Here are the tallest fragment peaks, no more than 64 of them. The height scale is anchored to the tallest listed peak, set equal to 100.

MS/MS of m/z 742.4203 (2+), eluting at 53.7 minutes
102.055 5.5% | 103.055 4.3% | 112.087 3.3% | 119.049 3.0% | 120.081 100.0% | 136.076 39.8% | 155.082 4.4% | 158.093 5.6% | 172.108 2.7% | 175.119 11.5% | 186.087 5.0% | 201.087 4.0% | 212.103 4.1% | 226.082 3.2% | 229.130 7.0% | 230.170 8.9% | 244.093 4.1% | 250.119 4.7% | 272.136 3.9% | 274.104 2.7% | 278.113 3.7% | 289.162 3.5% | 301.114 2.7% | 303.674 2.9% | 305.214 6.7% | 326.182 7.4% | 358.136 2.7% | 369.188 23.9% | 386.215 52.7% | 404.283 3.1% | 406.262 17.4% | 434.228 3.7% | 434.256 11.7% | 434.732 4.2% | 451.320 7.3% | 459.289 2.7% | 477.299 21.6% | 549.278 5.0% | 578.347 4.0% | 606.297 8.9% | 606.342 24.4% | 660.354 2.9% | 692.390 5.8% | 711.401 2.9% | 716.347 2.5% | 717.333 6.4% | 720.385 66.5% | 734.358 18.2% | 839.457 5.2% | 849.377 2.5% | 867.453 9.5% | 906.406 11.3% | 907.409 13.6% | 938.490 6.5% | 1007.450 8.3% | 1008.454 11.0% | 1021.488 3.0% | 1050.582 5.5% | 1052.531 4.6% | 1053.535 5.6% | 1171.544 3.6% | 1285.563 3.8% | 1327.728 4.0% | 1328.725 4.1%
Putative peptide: (tmtpro)-EPEIMEK(tmtpro)
Certainty: 85%
Runners-up: nothing close
Elemental formula: C53[13C]14H112N10[15N]4O20S; Calculated mass: 1482.8249 Da; Precursor mass error: +0.8 ppm; Matched intensity: 9%; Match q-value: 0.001; Measured neutral mass: 1482.826 Da
Fragment ions:
102.055 5.5% <imm E> | 103.055 4.3% <?> | 112.087 3.3% <?> | 119.049 3.0% <?> | 120.081 100.0% <?> | 136.076 39.8% <?> | 155.082 4.4% <?> | 158.093 5.6% <?> | 172.108 2.7% <?> | 175.119 11.5% <?> | 186.087 5.0% <?> | 201.087 4.0% <?> | 212.103 4.1% <?> | 226.082 3.2% <?> | 229.130 7.0% <?> | 230.170 8.9% <?> | 244.093 4.1% <?> | 250.119 4.7% <?> | 272.136 3.9% <?> | 274.104 2.7% <?> | 278.113 3.7% <?> | 289.162 3.5% <?> | 301.114 2.7% <?> | 303.674 2.9% <?> | 305.214 6.7% <whole tag> | 326.182 7.4% <?> | 358.136 2.7% <?> | 369.188 23.9% <?> | 386.215 52.7% <?> | 404.283 3.1% <?> | 406.262 17.4% <a1> | 434.228 3.7% <?> | 434.256 11.7% <b1> | 434.732 4.2% <?> | 451.320 7.3% <y1> | 459.289 2.7% <?> | 477.299 21.6% <?> | 549.278 5.0% <?> | 578.347 4.0% <?> | 606.297 8.9% <?> | 606.342 24.4% <?> | 660.354 2.9% <b3> | 692.390 5.8% <?> | 711.401 2.9% <y3> | 716.347 2.5% <?> | 717.333 6.4% <?> | 720.385 66.5% <?> | 734.358 18.2% <?> | 839.457 5.2% <?> | 849.377 2.5% <?> | 867.453 9.5% <?> | 906.406 11.3% <?> | 907.409 13.6% <?> | 938.490 6.5% <?> | 1007.450 8.3% <?> | 1008.454 11.0% <?> | 1021.488 3.0% <?> | 1050.582 5.5% <y6> | 1052.531 4.6% <?> | 1053.535 5.6% <?> | 1171.544 3.6% <?> | 1285.563 3.8% <?> | 1327.728 4.0% <?> | 1328.725 4.1% <?>
Probable second peptide in the scan: (tmtpro)-TAENFANYTGDQGYPGGR [z=3] - 175.119: y1; 289.162: y3; 386.215: y4; 477.299: b2; 549.278: y5; 606.297: y6; 606.342: b3; 720.385: b4; 734.358: y7; 867.453: b5; 906.406: y9; 938.490: b6; 1007.450: y10; 1052.531: b7

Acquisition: This one is from Arabidopsis thaliana. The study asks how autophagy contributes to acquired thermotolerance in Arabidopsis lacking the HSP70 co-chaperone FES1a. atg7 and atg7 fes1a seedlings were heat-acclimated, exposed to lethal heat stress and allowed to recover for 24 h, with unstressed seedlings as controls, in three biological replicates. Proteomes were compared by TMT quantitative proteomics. Enzymatic digestion was performed using trypsin. Fragmentation: HCD; instrument: Q Exactive HF.